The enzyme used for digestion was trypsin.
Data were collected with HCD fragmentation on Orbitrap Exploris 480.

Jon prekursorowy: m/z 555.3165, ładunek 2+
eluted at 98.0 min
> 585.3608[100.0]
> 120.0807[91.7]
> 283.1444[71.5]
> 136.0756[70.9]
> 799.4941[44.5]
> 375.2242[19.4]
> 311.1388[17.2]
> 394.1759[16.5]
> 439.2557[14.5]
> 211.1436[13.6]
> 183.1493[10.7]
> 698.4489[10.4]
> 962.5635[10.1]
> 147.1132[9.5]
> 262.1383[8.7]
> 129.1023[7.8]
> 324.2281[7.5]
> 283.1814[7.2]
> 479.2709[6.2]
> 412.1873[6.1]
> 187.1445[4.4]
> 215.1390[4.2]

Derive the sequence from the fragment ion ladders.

The precursor is at m/z 555.3165, its charge is 2+, and its neutral mass is 1108.618 Da.

The y ladder begins at 19.018 (water plus a proton) and is read from the C-terminus:
y1 147.1132: +128.0954 = K
y2 262.1383: +115.0251 = D
y3 375.2242: +113.0859 = L/I
y5 585.3608: +210.1366 = tentatively L/I + P, order unknown
y6 698.4489: +113.0881 = L/I
y7 799.4941: +101.0452 = T
y8 962.5635: +163.0694 = Y
How far from the last y ion to MH+? 147.06 = F

Starting from a proton (1.007), the b series reads from the N-terminus:
b2 311.1388: +310.1315 = tentatively F + Y, order unknown
b3 412.1873: +101.0485 = T

These steps get as far as FYTL{210.1366}LDK, leaving the gaps open. L stands for leucine or isoleucine, which have the same mass.

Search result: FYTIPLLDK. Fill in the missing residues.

210.1366 Da is PL, whose residues add up to 210.137.
Peptide mass: 1108.617 Da (calculated).

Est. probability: 0.99
Assignments:
- y5, 585.3608
- imm F, 120.0807
- a2, 283.1444
- imm Y, 136.0756
- y7, 799.4941
- y3, 375.2242
- b2, 311.1388
- b3-H2O, 394.1759
- internal-PLLD, 439.2557
- internal-IP, 211.1436
- internal-IP-CO, 183.1493
- y6, 698.4489
- y8, 962.5635
- y1, 147.1132
- y2, 262.1383
- y1-H2O, 129.1023
- internal-IPL, 324.2281
- b3, 412.1873
- internal-TI-CO, 187.1445
- internal-TI, 215.1390